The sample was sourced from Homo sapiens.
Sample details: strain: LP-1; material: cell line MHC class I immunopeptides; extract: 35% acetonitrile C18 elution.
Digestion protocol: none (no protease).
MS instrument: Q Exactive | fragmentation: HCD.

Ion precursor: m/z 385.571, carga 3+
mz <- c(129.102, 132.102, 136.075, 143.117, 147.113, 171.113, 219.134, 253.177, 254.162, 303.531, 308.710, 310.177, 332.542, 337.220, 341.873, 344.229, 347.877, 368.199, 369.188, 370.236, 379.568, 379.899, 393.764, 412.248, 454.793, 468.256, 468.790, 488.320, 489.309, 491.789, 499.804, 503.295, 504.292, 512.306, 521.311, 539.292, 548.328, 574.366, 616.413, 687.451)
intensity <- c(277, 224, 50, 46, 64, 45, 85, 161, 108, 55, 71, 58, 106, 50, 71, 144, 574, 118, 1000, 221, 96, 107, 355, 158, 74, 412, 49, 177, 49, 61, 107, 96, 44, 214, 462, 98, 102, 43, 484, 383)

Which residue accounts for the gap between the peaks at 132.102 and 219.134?
The gap comes to 87.032. The residue that fits is serine (S), residue mass 87.032.

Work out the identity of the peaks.
132.102: y1 +L
219.134: y2 +S
488.320: y4 +RL
616.413: y5 +K
308.710: y5++
687.451: y6 +A
344.229: y6++
393.764: y7++ +V
499.804: y9++ +PD
254.162: b2 +RP
369.188: b3 +D
468.256: b4 +V
539.292: b5 +A
412.248: b7++ +KR
468.790: b8++ +L
512.306: b9++ +S
379.568: precursor-H2O+++
379.899: precursor-NH3+++
143.117: internal VA-CO
171.113: internal VA

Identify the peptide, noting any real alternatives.
RPDVAKRLSL, probability 0.99